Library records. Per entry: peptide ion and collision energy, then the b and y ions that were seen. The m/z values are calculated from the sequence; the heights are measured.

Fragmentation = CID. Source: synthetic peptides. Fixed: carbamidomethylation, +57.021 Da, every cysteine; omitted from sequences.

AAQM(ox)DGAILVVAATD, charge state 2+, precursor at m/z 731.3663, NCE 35
    (986.498 100) (b10)
    (476.235 63) (y5)
    (688.388 62) (y7)
    (887.429 59) (b9)
    (774.345 58) (b8)
    (1085.566 44) (b11)
    (575.304 43) (y6)
    (661.261 24) (b7)
    (801.472 23) (y8)
    (1156.603 17) (b12)
    (1227.640 14) (b13)
    (377.167 12) (y4)
    (235.092 5) (y2)
    (533.202 5) (b5)
    (306.130 4) (y3)
    (590.224 4) (b6)
    (929.530 4) (y10)
    (872.509 3) (y9)
    (271.140 2) (b3)
    (418.175 2) (b4)
    (1044.557 2) (y11)
    (1191.593 1) (y12)

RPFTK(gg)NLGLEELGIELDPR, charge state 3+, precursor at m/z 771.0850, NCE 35
    (1020.542 100) (b17^2)
    (272.172 50) (y2)
    (756.912 50) (b12^2)
    (799.431 49) (y7)
    (963.028 39) (b16^2)
    (700.370 34) (b11^2)
    (841.965 32) (b14^2)
    (742.409 25) (y6)
    (629.325 24) (y5)
    (906.486 23) (b15^2)
    (635.849 19) (b10^2)
    (785.423 19) (b13^2)
    (670.856 15) (y12^2)
    (912.515 11) (y8)
    (1041.557 10) (y9)
    (571.327 9) (b9^2)
    (500.283 7) (y4)
    (744.415 7) (b5)
    (387.199 5) (y3)
    (1028.564 5) (b8)
    (1170.600 5) (y10)
    (858.458 4) (b6)
    (971.542 4) (b7)
    (1141.648 4) (b9)
    (254.161 3) (b2)
    (371.708 3) (y6^2)
    (956.013 3) (y16^2)
    (1069.068 3) (b18^2)
    (401.230 2) (b3)
    (429.733 2) (b6^2)
    (486.275 2) (b7^2)
    (502.277 2) (b4)
    (514.785 2) (b8^2)
    (585.804 2) (y10^2)
    (642.346 2) (y11^2)
    (727.398 2) (y13^2)
    (784.420 2) (y14^2)
    (905.489 2) (y15^2)
    (1029.547 2) (y17^2)
    (1078.073 2) (y18^2)
    (1270.690 2) (b10)
    (521.282 1) (y9^2)
    (1340.706 1) (y12)
    (1399.733 1) (b11)
    (1512.817 1) (b12)

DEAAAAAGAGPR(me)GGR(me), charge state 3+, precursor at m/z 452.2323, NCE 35
    (484.773 100) (y11^2)
    (555.810 100) (y13^2)
    (520.291 48) (y12^2)
    (378.217 37) (y8^2)
    (413.736 32) (y9^2)
    (387.151 29) (b4)
    (245.077 26) (b2)
    (316.114 26) (b3)
    (314.188 13) (y6^2)
    (600.262 13) (b7)
    (529.225 11) (b6)
    (349.706 5) (y7^2)
    (620.331 5) (y14^2)
    (526.760 4) (b12^2)
    (728.321 4) (b9)
    (285.677 3) (y5^2)
    (246.156 2) (y2)
    (303.178 2) (y3)
    (458.188 2) (b5)
    (657.284 2) (b8)
    (583.781 1) (b14^2)

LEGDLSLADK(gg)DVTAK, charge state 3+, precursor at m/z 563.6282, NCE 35
    (723.875 100) (y13^2)
    (243.134 14) (b2)
    (788.397 10) (y14^2)
    (637.851 6) (y11^2)
    (481.251 5) (y8^2)
    (533.293 5) (y5)
    (319.198 4) (y3)
    (961.495 4) (y8)
    (418.266 3) (y4)
    (445.733 3) (y7^2)
    (537.793 3) (y9^2)
    (695.365 3) (y12^2)
    (890.458 3) (y7)
    (388.219 2) (y6^2)
    (415.182 2) (b4)
    (581.309 2) (y10^2)
    (728.383 2) (b7)
    (775.431 2) (y6)
    (218.150 1) (y2)
    (528.266 1) (b5)
    (636.309 1) (b11^2)
    (685.844 1) (b12^2)
    (914.447 1) (b9)

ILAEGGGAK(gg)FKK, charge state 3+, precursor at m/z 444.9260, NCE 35
    (553.801 100) (y10^2)
    (610.343 13) (y11^2)
    (227.175 8) (b2)
    (453.761 3) (y8^2)
    (518.283 3) (y9^2)
    (529.785 3) (b10^2)
    (425.251 2) (y7^2)
    (427.255 2) (b4)

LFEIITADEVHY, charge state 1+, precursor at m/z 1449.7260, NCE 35
    (1268.652 100) (b11)
    (1131.593 21) (b10)
    (834.363 20) (y7)
    (1032.525 20) (b9)
    (788.455 13) (b7)
    (733.315 11) (y6)
    (1060.531 11) (y9)
    (662.278 10) (y5)
    (947.447 10) (y8)
    (903.482 9) (b8)
    (503.286 6) (b4)
    (547.251 5) (y4)
    (616.370 5) (b5)
    (1189.573 5) (y10)
    (717.418 4) (b6)
    (418.208 1) (y3)
    (1336.642 1) (y11)

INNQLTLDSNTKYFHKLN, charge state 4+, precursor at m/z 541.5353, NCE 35
    (684.367 100) (b6)
    (740.383 47) (y12^2)
    (646.002 40) (y16^3)
    (790.907 37) (y13^2)
    (639.999 17) (b16^3)
    (677.693 15) (b17^3)
    (493.925 14) (y12^3)
    (527.607 11) (y13^3)
    (583.320 10) (b5)
    (626.328 10) (y10^2)
    (847.449 10) (y14^2)
    (470.236 9) (b4)
    (417.888 7) (y10^3)
    (565.302 6) (y14^3)
    (525.790 5) (y8^2)
    (228.134 4) (b2)
    (511.299 2) (y4)
    (607.988 2) (y15^3)
    (658.367 2) (y5)
    (671.852 2) (b12^2)
    (911.478 2) (y15^2)
    (411.219 1) (y6^2)
    (753.383 1) (b13^2)

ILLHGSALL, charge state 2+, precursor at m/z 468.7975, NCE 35
    (805.493 100) (b8)
    (692.409 44) (b7)
    (403.255 39) (y4)
    (710.420 24) (y7)
    (460.277 18) (y5)
    (227.175 9) (b2)
    (245.186 9) (y2)
    (346.708 6) (b7^2)
    (621.372 5) (b6)
    (477.318 3) (b4)
    (597.336 3) (y6)
    (823.504 3) (y8)
    (316.223 2) (y3)
    (412.255 2) (y8^2)

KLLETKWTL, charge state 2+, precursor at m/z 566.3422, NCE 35
    (500.795 100) (b8^2)
    (890.498 99) (y7)
    (1003.582 70) (y8)
    (648.372 54) (y5)
    (713.456 53) (b6)
    (899.535 41) (b7)
    (777.414 40) (y6)
    (233.150 31) (y2)
    (484.313 29) (b4)
    (585.361 23) (b5)
    (355.270 19) (b3)
    (242.186 18) (b2)
    (547.324 18) (y4)
    (419.229 14) (y3)
    (450.271 14) (b7^2)
    (502.295 7) (y8^2)
    (1000.583 4) (b8)
    (389.211 2) (y6^2)

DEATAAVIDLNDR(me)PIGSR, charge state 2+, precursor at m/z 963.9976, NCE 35
    (906.484 100) (y17^2)
    (699.426 69) (y6)
    (521.294 61) (y9^2)
    (841.963 35) (y16^2)
    (1041.580 30) (y9)
    (529.309 16) (y5)
    (658.304 13) (b7)
    (771.388 10) (b8)
    (1228.569 9) (b12)
    (559.236 6) (b6)
    (886.415 6) (b9)
    (1398.686 6) (b13)
    (720.402 5) (y13^2)
    (928.496 5) (y8)
    (578.807 4) (y10^2)
    (806.444 4) (y15^2)
    (999.499 4) (b10)
    (1752.876 4) (b17)
    (684.883 3) (y12^2)
    (755.920 3) (y14^2)
    (814.453 3) (y7)
    (1113.542 3) (b11)
    (316.114 2) (b3)
    (432.257 2) (y4)
    (833.426 2) (b16^2)
    (1156.607 2) (y10)
    (1269.691 2) (y11)
    (417.162 1) (b4)
    (488.199 1) (b5)
    (748.373 1) (b14^2)
    (876.942 1) (b17^2)
    (1608.823 1) (b15)

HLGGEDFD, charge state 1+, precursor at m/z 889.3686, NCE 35
    (756.331 100) (b7)
    (609.263 79) (b6)
    (752.310 38) (y7)
    (639.226 29) (y6)
    (494.236 22) (b5)
    (251.150 7) (b2)
    (365.193 5) (b4)
    (582.204 4) (y5)
    (281.113 3) (y2)

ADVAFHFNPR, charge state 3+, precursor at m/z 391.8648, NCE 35
    (494.262 100) (y8^2)
    (409.209 29) (y6^2)
    (444.727 28) (y7^2)
    (551.775 15) (y9^2)
    (335.675 12) (y5^2)
    (187.071 11) (b2)
    (286.140 5) (b3)
    (357.177 3) (b4)
    (533.283 1) (y4)